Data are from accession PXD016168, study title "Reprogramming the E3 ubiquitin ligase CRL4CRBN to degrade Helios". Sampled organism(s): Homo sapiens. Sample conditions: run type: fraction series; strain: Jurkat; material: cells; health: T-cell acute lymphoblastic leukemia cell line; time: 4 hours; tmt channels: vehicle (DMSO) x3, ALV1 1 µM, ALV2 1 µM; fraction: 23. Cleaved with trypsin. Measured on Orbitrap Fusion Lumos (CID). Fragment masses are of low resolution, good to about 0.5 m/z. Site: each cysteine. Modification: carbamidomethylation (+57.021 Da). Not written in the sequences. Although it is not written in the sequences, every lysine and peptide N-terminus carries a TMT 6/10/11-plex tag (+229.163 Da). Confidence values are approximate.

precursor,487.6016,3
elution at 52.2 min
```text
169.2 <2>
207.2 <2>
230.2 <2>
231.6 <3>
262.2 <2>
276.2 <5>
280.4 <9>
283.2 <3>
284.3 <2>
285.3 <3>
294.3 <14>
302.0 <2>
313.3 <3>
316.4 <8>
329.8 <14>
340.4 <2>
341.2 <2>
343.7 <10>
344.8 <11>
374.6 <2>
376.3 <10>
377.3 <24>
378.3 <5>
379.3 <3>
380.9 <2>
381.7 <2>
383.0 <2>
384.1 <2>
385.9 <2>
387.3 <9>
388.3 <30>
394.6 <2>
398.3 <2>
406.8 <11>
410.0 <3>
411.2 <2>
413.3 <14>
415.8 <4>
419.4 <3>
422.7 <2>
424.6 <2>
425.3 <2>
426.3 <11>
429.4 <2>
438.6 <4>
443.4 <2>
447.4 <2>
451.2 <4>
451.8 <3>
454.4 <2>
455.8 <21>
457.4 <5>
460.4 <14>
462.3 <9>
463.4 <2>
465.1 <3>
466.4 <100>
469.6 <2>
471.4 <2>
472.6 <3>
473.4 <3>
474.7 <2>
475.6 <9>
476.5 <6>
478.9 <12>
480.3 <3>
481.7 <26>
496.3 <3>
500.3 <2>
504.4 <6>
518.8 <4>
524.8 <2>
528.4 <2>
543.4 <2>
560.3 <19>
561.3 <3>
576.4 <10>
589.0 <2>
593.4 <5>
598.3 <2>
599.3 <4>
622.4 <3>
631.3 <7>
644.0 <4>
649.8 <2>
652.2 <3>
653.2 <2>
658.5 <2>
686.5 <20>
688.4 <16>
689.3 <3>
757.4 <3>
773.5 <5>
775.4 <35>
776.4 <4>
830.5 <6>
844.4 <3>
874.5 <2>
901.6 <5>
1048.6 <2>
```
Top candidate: M[Oxidation]LPVSGAFHTR
Assignment confidence: firm, 99%
Calculated mass: 1459.7809 Da
Precursor mass error: +1.4 ppm
Backbone bonds with an ion: 9 of 10
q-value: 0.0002
From protein: Malonyl-CoA-acyl carrier protein transacylase, mitochondrial (MCAT, Q8IVS2)
Neutral mass: 1459.783 Da
Annotated peaks: 276.2: y2, 413.3: y3, 560.3: y4, 631.3: y5, 316.4: y5^2+, 688.4: y6, 344.8: y6^2+, 775.4: y7, 388.3: y7^2+, 874.5: y8, 377.3: b1, 294.3: b3^2+, 686.5: b4, 343.7: b4^2+, 773.5: b5, 387.3: b5^2+, 830.5: b6, 415.8: b6^2+, 901.6: b7, 1048.6: b8, 593.4: b9^2+, 644.0: b10^2+, 757.4: y7-H2O, 406.8: b6-H2O^2+, 462.3: a2, 481.7: p-H2O^3+, 561.3: y4 iso1, 689.3: y6 iso1, 776.4: y7 iso1